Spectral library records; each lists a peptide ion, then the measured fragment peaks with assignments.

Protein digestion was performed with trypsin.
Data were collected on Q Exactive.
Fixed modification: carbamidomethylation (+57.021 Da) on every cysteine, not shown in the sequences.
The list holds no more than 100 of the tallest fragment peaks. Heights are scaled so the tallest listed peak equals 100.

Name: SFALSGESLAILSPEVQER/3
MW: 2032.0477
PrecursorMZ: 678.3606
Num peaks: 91
147.113 2
157.134 2 AL-CO internal
162.092 2
169.134 1
173.129 2 LS-CO internal
175.119 6 y1
185.092 1 SP internal
185.129 1 AL internal
187.145 2
193.097 4
199.108 2 PE-CO internal
199.181 2 IL-CO internal
201.124 5 LS internal
207.113 27 a2
215.139 2
221.093 1
227.103 4 PE internal
227.176 1 IL internal
235.108 19 b2
254.150 1 ALS-H2O internal
266.151 2 y4(2+)
272.161 4 ALS internal
274.104 4 SGE internal
303.178 2
304.162 2 y2
306.145 18 b3
314.135 2 SPE internal
315.177 1
317.176 1
326.172 2 PEV internal
393.177 1
414.272 3
415.194 2 y3-NH3
419.230 3 b4
421.187 2
432.219 3 y3
440.214 1
454.232 1 PEVQ internal
456.210 2
458.226 3
473.281 1
488.251 3 b5-H2O
506.262 1 b5
509.238 2
527.247 6
531.289 18 y4
545.257 5
593.274 2
603.286 3
637.263 1
640.330 4
642.322 1 y5-H2O
658.342 3
660.331 10 y5
674.316 1 b7-H2O
702.354 2
729.380 2
740.359 3 y6-NH3
743.334 2
750.347 2
753.300 4
757.385 100 y6
761.344 5 b8-H2O
771.433 1
779.359 2 b8
801.424 1
814.407 2
825.400 1
826.406 2 y7-H2O
827.392 1 y7-NH3
832.380 2
844.417 82 y7
856.422 2
873.444 3
874.430 4 b9-H2O
892.443 2 b9
900.368 2
939.491 5 y8-H2O
945.471 9 b10-H2O
951.507 1
957.501 53 y8
963.481 7 b10
1052.572 3 y9-H2O
1058.552 1 b11-H2O
1070.584 21 y9
1086.475 3
1099.552 1
1141.621 14 y10
1254.708 2 y11
1341.730 3 y12
1544.111 5
Estimated confidence: almost certain, 99%

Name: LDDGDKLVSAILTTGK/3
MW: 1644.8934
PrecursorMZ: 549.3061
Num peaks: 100
120.081 48
129.103 98 y1-H2O
130.086 22 y1-NH3
136.076 59
147.113 30 y1
157.134 16
159.077 6
173.056 8
175.120 23
183.113 27
183.150 21
185.093 9
185.165 8
186.124 13 y2-H2O
186.133 7
197.129 6
198.827 17
198.838 8
199.181 17
201.124 35 a2
204.135 46 y2
207.113 6
213.087 6
213.160 7
215.140 20
226.119 13
229.119 30 b2
235.145 21
244.130 15
272.124 26
272.159 7 SAI internal
272.174 12
283.140 6
284.199 16
287.172 6 y3-H2O
288.084 9 DDG internal
305.182 54 y3
369.250 21
371.231 6 LVSA internal
373.281 20
385.256 33
388.220 7 y4-H2O
392.554 15
392.586 10
403.111 8 DDGD internal
406.230 89 y4
408.189 18
414.237 8 GDKL internal
416.180 9 DGDK internal
416.213 8
468.246 6
468.284 10
500.285 22
501.305 8 y5-H2O
511.251 8
519.315 93 y5
529.265 6
531.209 8
613.366 32
623.351 43
626.280 22 b6-H2O
632.397 40 y6
644.290 45 b6
669.267 30
703.436 27 y7
714.416 94
715.360 6
729.381 7 a7
731.326 6
736.440 7
737.442 18
739.363 21 b7-H2O
757.373 33 b7
782.355 25
786.404 8
790.470 100 y8
802.365 6
809.502 6
827.499 92
833.487 20
834.494 76
856.446 12 b8
889.539 70 y9
893.937 6
901.430 9
996.502 6 b10-H2O
1002.621 25 y10
1014.511 30 b10
1054.764 7
1072.978 7
1088.407 6
1102.424 6
1188.583 6
1208.122 7
1235.042 7
1307.344 7
1397.614 7
1456.181 7
1570.203 30
1615.102 9
Estimated confidence: almost certain, 99%

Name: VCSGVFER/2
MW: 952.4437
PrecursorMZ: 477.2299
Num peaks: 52
70.065 5
72.082 69 imm V
74.061 1
84.045 1 imm E-H2O
84.082 4
86.097 8
102.055 1 imm E
110.072 2
112.087 1 imm R-NH3
117.103 25
120.081 9 imm F
129.103 5
130.087 1
133.043 6 imm C(cam)
136.076 3
143.118 6
147.113 2
156.899 2
157.061 2
158.093 1 y1-NH3
169.098 3
175.119 14 y1
199.841 3
219.150 1
220.075 4 CS-CO internal
226.054 1
226.120 1 SGV-H2O internal
232.112 7 a2
243.080 7
244.129 4 SGV internal
248.070 2 CS internal
249.124 1 FE-CO internal
256.129 2
260.107 9 b2
269.126 2
277.119 4 FE internal
287.135 3 y2-NH3
304.162 4 y2
305.092 2 CSG internal
376.166 2
416.195 2
418.691 2 y7-H2O(2+)
427.696 3 y7(2+)
434.204 8 y3-NH3
451.230 15 y3
550.299 5 y4
607.321 26 y5
676.340 3 y6-H2O
677.328 1 y6-NH3
694.353 100 y6
745.363 7
854.384 35 y7
Estimated confidence: almost certain, 99%

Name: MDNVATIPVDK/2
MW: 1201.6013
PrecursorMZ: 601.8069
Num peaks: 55
101.071 6
102.055 13
104.053 28 imm M
110.071 23
116.033 4
120.081 31
128.107 5
129.102 56 y1-H2O
130.085 7 y1-NH3
136.075 31
143.118 3
146.406 4
147.112 20 y1
159.112 7
169.096 5
169.132 12
173.128 40
175.118 27
177.102 8
183.478 4
185.164 9
186.123 15
187.143 8
195.111 4
197.128 7
201.068 5
201.122 6
205.097 10
207.112 5
211.144 4
226.118 4
230.077 10
239.043 4
240.134 5
244.127 5 y2-H2O
247.074 22 b2
262.139 32 y2
271.955 4
276.133 11
297.793 4
298.146 5
361.117 23 b3
435.700 5
442.520 23
458.259 100 y4
533.258 6
571.341 6 y5
718.444 6
731.407 9
743.432 21 y7
752.596 5
830.471 12
831.776 6
979.502 7
1242.142 10
Estimated confidence: almost certain, 99%